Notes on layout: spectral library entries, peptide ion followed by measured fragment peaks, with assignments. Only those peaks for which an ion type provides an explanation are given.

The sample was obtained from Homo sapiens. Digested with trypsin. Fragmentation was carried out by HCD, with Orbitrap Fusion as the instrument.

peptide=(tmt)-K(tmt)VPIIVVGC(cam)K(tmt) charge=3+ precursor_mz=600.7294
- 230.169 100.0% [cleaved tag]
- 294.217 8.8% [b1++]
- 343.751 24.6% [b2++]
- 376.274 35.8% [y1]
- 392.274 10.2% [b3++]
- 448.819 46.6% [b4++]
- 505.363 30.8% [b5++]
- 536.306 10.7% [y2]
- 554.892 12.5% [b6++]
- 587.429 5.6% [b1]
- 593.324 29.5% [y3]
- 607.377 8.1% [y9++]
- 686.496 5.6% [b2]
- 692.391 24.0% [y4]
- 791.463 9.2% [y5]
- 896.629 6.7% [b4]
- 904.536 9.4% [y6]
- 1114.687 6.7% [y8]
Match probability: 0.99